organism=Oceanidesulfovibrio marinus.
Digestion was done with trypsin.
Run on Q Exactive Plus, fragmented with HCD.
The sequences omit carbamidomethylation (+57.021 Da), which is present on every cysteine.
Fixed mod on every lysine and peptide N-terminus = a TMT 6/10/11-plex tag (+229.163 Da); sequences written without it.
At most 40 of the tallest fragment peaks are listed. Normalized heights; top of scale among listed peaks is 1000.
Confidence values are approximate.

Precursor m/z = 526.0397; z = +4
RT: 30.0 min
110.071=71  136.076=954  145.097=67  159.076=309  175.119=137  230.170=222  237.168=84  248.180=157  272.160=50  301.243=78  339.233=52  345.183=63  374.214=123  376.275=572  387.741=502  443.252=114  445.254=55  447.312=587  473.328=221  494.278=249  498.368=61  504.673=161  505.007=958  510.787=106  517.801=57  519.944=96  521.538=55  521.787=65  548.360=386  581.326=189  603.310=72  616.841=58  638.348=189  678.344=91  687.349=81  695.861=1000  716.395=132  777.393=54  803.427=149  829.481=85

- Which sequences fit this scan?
  #1 LREEQYLNDYTAK - very high, 99%

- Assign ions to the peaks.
  * 136.076 = immonium Y
* 230.170 = tag ion
* 376.275 = y1
* 443.252 = b5 2+
* 447.312 = y2
* 521.538 = prec-H2O 4+
* 521.787 = prec-NH3 4+
* 548.360 = y3
* 581.326 = b7 2+
* 638.348 = b8 2+
* 687.349 = b9-NH3 2+
* 695.861 = b9 2+
* 777.393 = b10 2+